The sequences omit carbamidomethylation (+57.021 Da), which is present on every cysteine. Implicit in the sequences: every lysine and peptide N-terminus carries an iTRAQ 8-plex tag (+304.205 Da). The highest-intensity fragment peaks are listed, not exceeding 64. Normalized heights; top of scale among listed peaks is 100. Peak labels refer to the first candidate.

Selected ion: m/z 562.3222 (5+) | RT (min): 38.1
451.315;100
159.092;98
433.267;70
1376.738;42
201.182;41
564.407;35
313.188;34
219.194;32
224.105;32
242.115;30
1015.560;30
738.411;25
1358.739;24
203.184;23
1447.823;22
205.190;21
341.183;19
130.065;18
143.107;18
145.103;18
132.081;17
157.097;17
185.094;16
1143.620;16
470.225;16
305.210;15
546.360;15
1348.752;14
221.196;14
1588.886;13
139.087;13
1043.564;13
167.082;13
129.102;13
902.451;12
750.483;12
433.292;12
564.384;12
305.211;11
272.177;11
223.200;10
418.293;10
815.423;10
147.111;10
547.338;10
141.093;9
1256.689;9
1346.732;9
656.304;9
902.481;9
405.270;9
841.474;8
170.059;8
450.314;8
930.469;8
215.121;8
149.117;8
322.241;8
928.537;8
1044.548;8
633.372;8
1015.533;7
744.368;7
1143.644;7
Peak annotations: 451.315 is y1, 159.092 is imm(W), 433.267 is b1, 1376.738 is b11, 564.407 is y2, 224.105 is int PSG-H2O, 242.115 is int PSG, 738.411 is b12++, 1358.739 is b11-H2O, 341.183 is int PSGV, 470.225 is int PSGVE, 546.360 is b2, 1348.752 is a11, 1588.886 is b13, 750.483 is y3, 305.211 is whole tag, 656.304 is int PSGVEW, 405.270 is a1
Likeliest peptide: QLSSSGRPTASVIPSGVEWIK - 0.90
PTMs: only the fixed ones
Formula: C111[13C]14H207N33[15N]2O37
Calculated mass: 2806.5803 Da
Explained intensity: 47%
Backbone bonds with an ion: 8 of 20
Organism: Felis catus
Measured neutral mass: 2806.575 Da
Order not shown by the fragments: S3-S11, P14-E18

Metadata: Origin (species): Felis catus. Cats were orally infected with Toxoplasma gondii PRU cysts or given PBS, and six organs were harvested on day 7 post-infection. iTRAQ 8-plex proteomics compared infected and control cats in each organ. Protease used: trypsin. The spectra were recorded on TripleTOF 5600.